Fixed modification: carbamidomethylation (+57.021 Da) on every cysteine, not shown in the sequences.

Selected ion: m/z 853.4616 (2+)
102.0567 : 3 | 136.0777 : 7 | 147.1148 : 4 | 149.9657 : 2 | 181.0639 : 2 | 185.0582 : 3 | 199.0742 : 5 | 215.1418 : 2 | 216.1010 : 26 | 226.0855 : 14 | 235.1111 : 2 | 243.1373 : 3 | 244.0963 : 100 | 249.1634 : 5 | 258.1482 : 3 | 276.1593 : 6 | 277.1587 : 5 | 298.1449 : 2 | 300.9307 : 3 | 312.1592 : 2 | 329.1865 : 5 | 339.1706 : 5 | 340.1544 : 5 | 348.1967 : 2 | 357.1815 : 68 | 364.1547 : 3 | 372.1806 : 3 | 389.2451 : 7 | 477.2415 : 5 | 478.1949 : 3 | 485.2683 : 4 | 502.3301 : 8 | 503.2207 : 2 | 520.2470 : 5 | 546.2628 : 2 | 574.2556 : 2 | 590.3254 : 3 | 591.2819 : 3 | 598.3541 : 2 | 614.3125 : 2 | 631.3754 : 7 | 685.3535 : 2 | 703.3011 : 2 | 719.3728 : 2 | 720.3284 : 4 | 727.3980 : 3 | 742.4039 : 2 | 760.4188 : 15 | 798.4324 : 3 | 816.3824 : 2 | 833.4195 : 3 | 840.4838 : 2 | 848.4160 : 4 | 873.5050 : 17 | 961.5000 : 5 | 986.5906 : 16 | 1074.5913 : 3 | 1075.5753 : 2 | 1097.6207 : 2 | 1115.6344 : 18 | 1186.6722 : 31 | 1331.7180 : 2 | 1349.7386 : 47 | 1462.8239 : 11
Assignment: NEIYAELIEELLEK
Estimated confidence: very high
Modifications: none; Chemical formula: C77H124N16O27; Monoisotopic mass: 1704.8822 Da; Precursor error: +15.5 ppm; Matched intensity: 90%; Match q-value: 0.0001; Species: Brochothrix thermosphacta
Matched peaks:
ion	m/z
imm(E)	102.0567
imm(Y)	136.0777
y1	147.1148
internal EI-CO	215.1418
a2	216.1010
b2-H2O	226.0855
internal YA	235.1111
internal EI	243.1373
b2	244.0963
internal IY-CO	249.1634
y2-H2O	258.1482
y2	276.1593
internal IY	277.1587
a3	329.1865
b3-H2O	339.1706
b3-NH3	340.1544
internal IYA	348.1967
b3	357.1815
internal YAE	364.1547
internal IEE	372.1806
y3	389.2451
internal EIYA	477.2415
internal ELIE	485.2683
y4	502.3301
b4-NH3	503.2207
b4	520.2470
b5-NH3	574.2556
b5	591.2819
y5	631.3754
b6-NH3	703.3011
b6	720.3284
y6-H2O	742.4039
y6	760.4188
b7-NH3	816.3824
b7	833.4195
y7	873.5050
y8	986.5906
y9-H2O	1097.6207
y9	1115.6344
y10	1186.6722
y11-H2O	1331.7180
y11	1349.7386
y12	1462.8239

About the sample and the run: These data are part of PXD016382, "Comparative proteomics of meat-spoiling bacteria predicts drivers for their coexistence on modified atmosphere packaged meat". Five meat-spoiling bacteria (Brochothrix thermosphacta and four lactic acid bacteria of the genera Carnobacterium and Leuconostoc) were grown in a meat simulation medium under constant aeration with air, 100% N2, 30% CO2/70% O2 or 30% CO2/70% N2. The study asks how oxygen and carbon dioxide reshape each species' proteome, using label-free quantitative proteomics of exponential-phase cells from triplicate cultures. Sample conditions: material: bacterial cells; medium: meat simulation medium; time: exponential growth phase. Proteins were digested with trypsin. Instrument: Q Exactive HF-X (fragmentation by HCD).